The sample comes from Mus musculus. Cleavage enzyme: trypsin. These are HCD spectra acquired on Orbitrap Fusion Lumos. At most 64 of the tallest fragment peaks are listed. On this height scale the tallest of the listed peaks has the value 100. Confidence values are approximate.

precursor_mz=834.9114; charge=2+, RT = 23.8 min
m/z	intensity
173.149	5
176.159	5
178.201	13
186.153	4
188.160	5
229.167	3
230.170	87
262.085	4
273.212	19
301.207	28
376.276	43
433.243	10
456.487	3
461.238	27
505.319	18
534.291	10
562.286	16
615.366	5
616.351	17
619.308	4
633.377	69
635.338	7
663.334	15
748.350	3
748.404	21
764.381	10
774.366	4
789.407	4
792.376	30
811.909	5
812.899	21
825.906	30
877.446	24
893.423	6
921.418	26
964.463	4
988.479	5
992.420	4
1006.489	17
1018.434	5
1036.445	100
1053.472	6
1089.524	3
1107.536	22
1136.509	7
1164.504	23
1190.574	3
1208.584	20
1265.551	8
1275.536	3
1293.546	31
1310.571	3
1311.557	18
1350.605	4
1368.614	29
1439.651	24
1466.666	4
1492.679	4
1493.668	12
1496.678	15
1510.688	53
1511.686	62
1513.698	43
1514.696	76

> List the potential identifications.
(tmt)-AC(cam)TTEEDQEK(tmt) (prob. 99%)

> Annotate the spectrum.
{"b7": 1036.445, "whole tag": 230.170, "y3": 633.377, "y1": 376.276, "b9": 1293.546, "parent-18^2": 825.906, "b5": 792.376, "y9": 1368.614, "b1": 301.207, "b2": 461.238, "b6": 921.418, "y5": 877.446, "b8": 1164.504, "y7": 1107.536, "y4": 748.404, "y8": 1208.584, "a1": 273.212, "y2": 505.319, "y6": 1006.489, "y3-17": 616.351, "b3": 562.286, "b4": 663.334, "a5": 764.381, "a2": 433.243, "a3": 534.291, "a9": 1265.551, "a8": 1136.509, "a4": 635.338, "a6": 893.423, "y3-18": 615.366, "b7-18": 1018.434, "y6-18": 988.479, "y9-18": 1350.605, "b5-18": 774.366, "int(C(cam)T)": 262.085, "y8-18": 1190.574, "b9-18": 1275.536, "y7-18": 1089.524}

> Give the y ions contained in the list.
y1, y2, y3, y4, y5, y6, y7, y8 and y9.

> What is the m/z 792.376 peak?
The peak at m/z 792.376 is assigned to b5, which represents the first 5 residues (ACTTE), charge 1+.

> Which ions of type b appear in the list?
b1, b2, b3, b4, b5, b6, b7, b8 and b9.